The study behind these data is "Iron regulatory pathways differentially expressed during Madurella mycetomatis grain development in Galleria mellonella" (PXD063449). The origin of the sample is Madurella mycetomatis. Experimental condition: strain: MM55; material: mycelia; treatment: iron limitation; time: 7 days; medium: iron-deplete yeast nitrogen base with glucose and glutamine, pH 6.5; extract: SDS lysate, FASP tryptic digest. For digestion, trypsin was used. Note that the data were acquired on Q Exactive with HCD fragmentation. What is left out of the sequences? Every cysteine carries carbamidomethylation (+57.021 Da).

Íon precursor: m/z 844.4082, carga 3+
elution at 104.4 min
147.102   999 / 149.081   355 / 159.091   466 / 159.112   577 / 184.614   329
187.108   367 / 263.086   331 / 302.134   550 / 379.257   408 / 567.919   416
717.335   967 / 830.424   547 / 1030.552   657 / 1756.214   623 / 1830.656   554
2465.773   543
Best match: SVDLDAWTDEQLQSILNWGNAR
Assignment confidence: uncertain, 60%
Other candidates: none in contention
Observed mass: 2530.203 Da
What each peak is:
- imm(W), 159.091
- a_2, 159.112
- b_2, 187.108
- b_3, 302.134
- y_6, 717.335
- y_7, 830.424
- y_9, 1030.552